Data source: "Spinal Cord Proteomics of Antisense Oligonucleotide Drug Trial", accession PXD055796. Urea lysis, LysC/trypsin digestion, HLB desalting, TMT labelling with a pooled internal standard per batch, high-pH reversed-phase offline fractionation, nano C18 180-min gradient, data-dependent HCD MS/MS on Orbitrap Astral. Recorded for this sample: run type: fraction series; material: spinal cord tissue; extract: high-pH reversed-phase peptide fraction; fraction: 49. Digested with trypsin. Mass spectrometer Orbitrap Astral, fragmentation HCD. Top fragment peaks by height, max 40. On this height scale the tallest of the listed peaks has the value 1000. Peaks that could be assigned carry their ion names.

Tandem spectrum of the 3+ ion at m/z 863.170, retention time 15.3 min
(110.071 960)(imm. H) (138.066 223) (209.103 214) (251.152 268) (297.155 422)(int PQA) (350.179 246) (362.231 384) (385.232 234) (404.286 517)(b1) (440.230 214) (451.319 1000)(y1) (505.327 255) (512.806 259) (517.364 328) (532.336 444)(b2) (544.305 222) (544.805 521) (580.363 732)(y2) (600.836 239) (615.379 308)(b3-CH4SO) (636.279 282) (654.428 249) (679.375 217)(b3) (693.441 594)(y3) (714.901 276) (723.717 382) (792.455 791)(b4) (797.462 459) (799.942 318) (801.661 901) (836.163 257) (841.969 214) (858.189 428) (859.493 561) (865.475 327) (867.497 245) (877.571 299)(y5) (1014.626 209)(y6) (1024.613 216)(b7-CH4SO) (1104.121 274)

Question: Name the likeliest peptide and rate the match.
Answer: [+304.2071]-VQM[+15.9949]LPQAVC[+57.0215]LLHALLEK[+304.2071], probability 99%

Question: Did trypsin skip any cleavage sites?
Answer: The peptide contains none.

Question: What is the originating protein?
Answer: Laforin (EPM2A, O95278), residues 242 to 258.

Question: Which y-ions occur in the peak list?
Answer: y1, y2, y3, y5 and y6.

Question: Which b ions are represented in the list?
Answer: b1, b2, b3 and b4.